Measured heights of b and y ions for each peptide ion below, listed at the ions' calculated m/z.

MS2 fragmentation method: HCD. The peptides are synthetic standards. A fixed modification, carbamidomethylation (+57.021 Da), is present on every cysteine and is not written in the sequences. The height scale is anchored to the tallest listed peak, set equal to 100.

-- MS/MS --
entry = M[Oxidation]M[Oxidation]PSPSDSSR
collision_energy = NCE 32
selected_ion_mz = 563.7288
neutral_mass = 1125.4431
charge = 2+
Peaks
175.12 1% "y1"
295.08 25% "b2"
324.65 3% "y6^2"
349.18 8% "y3"
416.69 6% "y8^2"
479.16 2% "b4"
490.21 4% "y9^2"
551.24 1% "y5"
648.29 21% "y6"
735.33 8% "y7"
832.38 100% "y8"
979.41 2% "y9"

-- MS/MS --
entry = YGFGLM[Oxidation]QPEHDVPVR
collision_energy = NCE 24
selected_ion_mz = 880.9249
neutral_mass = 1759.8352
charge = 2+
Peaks
175.12 23% "y1"
371.24 89% "y3"
425.18 9% "b4"
470.31 74% "y4"
538.27 8% "b5"
612.30 13% "y10^2"
668.84 10% "y11^2"
685.30 8% "b6"
697.35 40% "y12^2"
722.39 13% "y6"
770.88 39% "y13^2"
799.39 13% "y14^2"
813.36 23% "b7"
948.49 100% "y8"
1039.46 5% "b9"
1076.55 30% "y9"
1176.51 9% "b10"
1223.58 21% "y10"
1291.54 28% "b11"
1390.61 33% "b12"
1586.73 4% "b14"

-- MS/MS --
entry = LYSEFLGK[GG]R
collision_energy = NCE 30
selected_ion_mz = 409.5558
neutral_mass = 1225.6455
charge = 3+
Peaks
175.12 13% "y1"
209.13 4% "y2^2"
277.15 11% "b2"
294.18 2% "y4^2"
367.72 4% "y5^2"
417.26 28% "y2"
474.28 100% "y3"
475.76 1% "y7^2"
493.23 4% "b4"
587.36 48% "y4"
640.30 2% "b5"
734.43 46% "y5"
863.47 11% "y6"
950.51 10% "y7"

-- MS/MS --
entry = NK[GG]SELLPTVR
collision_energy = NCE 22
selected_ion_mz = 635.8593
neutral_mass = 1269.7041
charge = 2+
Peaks
175.12 6% "y1"
274.19 1% "y2"
357.19 62% "b2"
375.24 2% "y3"
444.22 15% "b3"
472.29 90% "y4"
573.26 10% "b4"
578.84 42% "y9^2"
585.37 28% "y5"
686.35 17% "b5"
698.46 20% "y6"
799.43 59% "b6"
827.50 25% "y7"
914.53 100% "y8"
1096.60 6% "b9"

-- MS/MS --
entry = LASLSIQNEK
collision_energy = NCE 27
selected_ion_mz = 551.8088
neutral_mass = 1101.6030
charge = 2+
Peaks
147.11 4% "y1"
185.13 73% "b2"
272.16 33% "b3"
276.16 3% "y2"
359.69 2% "y6^2"
385.24 4% "b4"
390.20 13% "y3"
416.23 4% "y7^2"
459.75 7% "y8^2"
472.28 3% "b5"
495.27 3% "y9^2"
518.26 20% "y4"
631.34 25% "y5"
718.37 100% "y6"
831.46 23% "y7"
918.49 99% "y8"
989.53 23% "y9"

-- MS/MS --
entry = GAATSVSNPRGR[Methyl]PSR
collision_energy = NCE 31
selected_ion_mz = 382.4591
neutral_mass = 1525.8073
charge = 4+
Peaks
129.07 29% "b2"
175.12 6% "y1"
200.10 7% "b3"
262.15 2% "y2"
301.15 2% "b4"
318.52 2% "y8^3"
347.53 12% "y9^3"
359.20 6% "y3"
380.55 27% "y10^3"
409.56 100% "y11^3"
420.25 4% "y7^2"
422.56 3% "b13^3"
443.24 79% "y12^3"
466.92 24% "y13^3"
477.27 3% "y8^2"
520.79 27% "y9^2"
570.32 19% "y10^2"
613.84 47% "y11^2"
664.36 8% "y12^2"

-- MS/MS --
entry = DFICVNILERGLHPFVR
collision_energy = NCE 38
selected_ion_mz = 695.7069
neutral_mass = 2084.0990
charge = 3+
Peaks
175.12 23% "y1"
263.10 43% "b2"
274.19 4% "y2"
376.19 5% "b3"
491.29 12% "y8^2"
518.31 25% "y4"
536.22 1% "b4"
555.81 2% "y9^2"
612.35 8% "y10^2"
655.37 7% "y5"
668.90 9% "y11^2"
725.92 28% "y12^2"
775.45 40% "y13^2"
825.47 11% "y7"
855.47 100% "y14^2"
912.01 36% "y15^2"

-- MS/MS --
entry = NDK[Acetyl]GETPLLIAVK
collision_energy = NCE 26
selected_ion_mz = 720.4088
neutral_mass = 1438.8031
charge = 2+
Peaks
147.11 7% "y1"
230.08 7% "b2"
246.18 7% "y2"
317.22 29% "y3"
400.18 53% "b3"
430.30 12% "y4"
457.20 8% "b4"
505.76 2% "b9^2"
543.39 5% "y5"
562.30 2% "b10^2"
586.25 7% "b5"
597.82 2% "b11^2"
605.87 37% "y11^2"
656.47 1% "y6"
663.39 5% "y12^2"
687.29 6% "b6"
753.52 40% "y7"
854.57 33% "y8"
897.43 2% "b8"
983.61 19% "y9"
1010.52 5% "b9"
1040.64 100% "y10"
1123.60 5% "b10"
1194.64 2% "b11"
1210.74 10% "y11"
1293.70 1% "b12"

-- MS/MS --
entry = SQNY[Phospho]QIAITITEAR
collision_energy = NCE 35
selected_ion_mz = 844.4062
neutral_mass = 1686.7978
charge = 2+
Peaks
175.12 14% "y1"
216.10 24% "b2"
246.16 21% "y2"
330.14 9% "b3"
375.20 6% "y3"
476.25 18% "y4"
573.17 15% "b4"
589.33 13% "y5"
690.38 62% "y6"
701.23 6% "b5"
803.46 35% "y7"
874.50 100% "y8"
885.35 2% "b7"
987.58 44% "y9"
1115.64 30% "y10"
1358.67 10% "y11"
1472.71 8% "y12"

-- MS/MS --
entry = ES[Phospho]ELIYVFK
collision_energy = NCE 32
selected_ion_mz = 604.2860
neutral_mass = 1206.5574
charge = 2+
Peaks
147.11 28% "y1"
294.18 59% "y2"
393.25 35% "y3"
426.09 4% "b3"
556.31 100% "y4"
669.40 63% "y5"
782.48 22% "y6"
911.52 7% "y7"
1078.52 4% "y8"

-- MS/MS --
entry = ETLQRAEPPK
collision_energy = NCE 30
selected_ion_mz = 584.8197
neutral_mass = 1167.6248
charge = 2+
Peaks
147.11 4% "y1"
231.10 3% "b2"
244.17 25% "y2"
341.22 95% "y3"
414.71 4% "b7^2"
463.24 7% "b8^2"
469.77 4% "y8^2"
511.77 3% "b9^2"
520.30 9% "y9^2"
541.30 1% "y5"
628.34 3% "b5"
697.40 2% "y6"
699.38 8% "b6"
825.46 4% "y7"
828.42 100% "b7"
925.47 10% "b8"
938.54 4% "y8"

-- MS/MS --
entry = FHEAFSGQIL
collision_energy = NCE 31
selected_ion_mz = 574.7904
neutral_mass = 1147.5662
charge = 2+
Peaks
132.10 17% "y1"
245.19 24% "y2"
285.13 16% "b2"
388.67 3% "b7^2"
414.18 18% "b3"
485.21 13% "b4"
632.28 24% "b5"
719.31 21% "b6"
776.34 14% "b7"
904.39 100% "b8"
1017.48 8% "b9"

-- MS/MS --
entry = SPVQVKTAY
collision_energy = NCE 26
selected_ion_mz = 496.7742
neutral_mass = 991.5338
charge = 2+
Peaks
182.08 59% "y1"
185.09 44% "b2"
253.12 15% "y2"
284.16 31% "b3"
354.17 6% "y3"
370.72 4% "b7^2"
404.73 22% "y7^2"
412.22 26% "b4"
453.26 100% "y8^2"
482.26 30% "y4"
511.29 22% "b5"
581.33 44% "y5"
639.38 6% "b6"
709.39 54% "y6"
740.43 9% "b7"
808.46 35% "y7"
811.47 22% "b8"

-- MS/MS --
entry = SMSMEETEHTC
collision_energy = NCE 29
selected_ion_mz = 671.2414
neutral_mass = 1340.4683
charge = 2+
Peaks
219.08 46% "b2"
280.10 8% "y2"
306.11 32% "b3"
417.16 28% "y3"
546.20 9% "y4"
647.25 20% "y5"
776.29 35% "y6"
905.33 66% "y7"
1036.37 27% "y8"
1123.40 100% "y9"